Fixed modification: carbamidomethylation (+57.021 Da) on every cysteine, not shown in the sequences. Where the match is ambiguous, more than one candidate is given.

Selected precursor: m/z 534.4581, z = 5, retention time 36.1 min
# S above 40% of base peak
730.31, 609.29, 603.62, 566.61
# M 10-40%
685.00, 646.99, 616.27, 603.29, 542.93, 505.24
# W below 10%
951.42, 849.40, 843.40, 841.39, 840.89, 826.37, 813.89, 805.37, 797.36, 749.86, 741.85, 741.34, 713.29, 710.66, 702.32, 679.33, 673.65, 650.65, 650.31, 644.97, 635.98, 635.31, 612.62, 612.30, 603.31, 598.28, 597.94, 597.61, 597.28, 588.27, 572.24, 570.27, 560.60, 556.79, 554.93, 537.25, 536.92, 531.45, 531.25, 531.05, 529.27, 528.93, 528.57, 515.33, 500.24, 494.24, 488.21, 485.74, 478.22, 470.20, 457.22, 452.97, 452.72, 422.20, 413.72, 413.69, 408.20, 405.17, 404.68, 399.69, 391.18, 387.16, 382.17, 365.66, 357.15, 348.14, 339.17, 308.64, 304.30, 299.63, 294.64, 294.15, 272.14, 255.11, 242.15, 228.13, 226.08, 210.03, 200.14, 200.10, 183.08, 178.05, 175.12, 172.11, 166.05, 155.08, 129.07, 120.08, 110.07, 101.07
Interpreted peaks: 175.12 = y1, 413.72 = y6++, 457.22 = y10+++, 749.86 = y11++, 500.24 = y11+++, 813.89 = y12++, 542.93 = y12+++, 849.40 = y13++, 566.61 = y13+++, 609.29 = y14+++, 646.99 = y15+++, 685.00 = y16+++, 272.14 = b2, 387.16 = b3, 488.21 = b4, 616.27 = b5, 308.64 = b5++, 730.31 = b6, 365.66 = b6++, 843.40 = b7, 422.20 = b7++, 612.30 = y9-NH3++, 741.34 = y11-NH3++, 805.37 = y12-NH3++, 840.89 = y13-NH3++, 255.11 = b2-NH3, 470.20 = b4-H2O, 299.63 = b5-H2O++, 713.29 = b6-NH3, 357.15 = b6-NH3++, 826.37 = b7-NH3, 413.69 = b7-NH3++, 588.27 = a5, 702.32 = a6, 531.05 = precursor-NH3^5, 172.11 = internal-QA-CO, 200.10 = internal-QA, 200.14 = internal-NL-CO, 228.13 = internal-NL, 242.15 = internal-LQ, 101.07 = immonium Q, 120.08 = immonium F, 531.25 = precursor-NH3^5 iso1, 531.45 = precursor-NH3^5 iso2, 741.85 = y11-NH3++ iso1, 841.39 = y13-NH3++ iso1
Rank 1: DRDTQNLQAQEEEREFYNARR
Certainty: 99%
Theoretical neutral mass: 2667.2386 Da
Backbone bonds with an ion: 12 of 20
Residues whose order the peaks leave open: D1-R2, E12-E15, F16-R20

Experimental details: The sample under study is from Homo sapiens. Experimental condition: strain: U2OS; material: cells; method: Q Exactive HF; fraction: F1. Enzyme: trypsin. Note that fragmentation was by HCD.